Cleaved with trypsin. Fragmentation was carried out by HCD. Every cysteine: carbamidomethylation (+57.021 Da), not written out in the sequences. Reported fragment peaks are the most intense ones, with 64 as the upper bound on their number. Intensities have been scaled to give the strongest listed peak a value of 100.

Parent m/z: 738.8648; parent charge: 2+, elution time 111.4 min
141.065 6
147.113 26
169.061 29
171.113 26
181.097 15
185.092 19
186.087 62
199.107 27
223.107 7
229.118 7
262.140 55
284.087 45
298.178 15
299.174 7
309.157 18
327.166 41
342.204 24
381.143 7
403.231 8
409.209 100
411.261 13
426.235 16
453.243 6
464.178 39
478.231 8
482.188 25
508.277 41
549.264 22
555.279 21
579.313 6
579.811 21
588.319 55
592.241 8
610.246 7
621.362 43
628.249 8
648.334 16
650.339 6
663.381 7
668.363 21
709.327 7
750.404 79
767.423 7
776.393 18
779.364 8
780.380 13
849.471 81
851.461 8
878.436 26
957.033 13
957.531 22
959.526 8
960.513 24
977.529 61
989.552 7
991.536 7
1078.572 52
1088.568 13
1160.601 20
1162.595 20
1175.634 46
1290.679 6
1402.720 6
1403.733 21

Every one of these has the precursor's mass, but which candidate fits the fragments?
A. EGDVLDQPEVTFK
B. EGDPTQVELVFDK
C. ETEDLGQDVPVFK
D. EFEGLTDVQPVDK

B
Count the b and y ions that match: 4 for A, 11 for B, 1 for C and 2 for D.

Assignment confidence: confident
Marked peaks: y3 409.209, y7 849.471, y6 750.404, y8 977.529, y10²⁺ 588.319, y2 262.140, y9 1078.572, y10 1175.634, b3-H2O 284.087, y5 621.362, PTQ internal 327.166, y4 508.277, b2-H2O 169.061, PT internal 199.107, y1 147.113, PT-CO internal 171.113, b5-H2O 482.188, VEL internal 342.204, y8-NH3 960.513, PTQVE internal 555.279, PTQVEL internal 668.363, y10-NH3²⁺ 579.811, PTQ-H2O internal 309.157, PTQV internal 426.235, PT-H2O internal 181.097, y8-H2O 959.526, VE internal 229.118, b6-H2O 610.246, b4-H2O 381.143, y10-H2O²⁺ 579.313
Likely interfering peptide: ANIPSILVNKGDVIQVAESSR, 3+, precursor 737.41. Ions: b2 186.087, b3 299.174, y5 549.264, y6 648.334, y7 776.393, y13 1402.720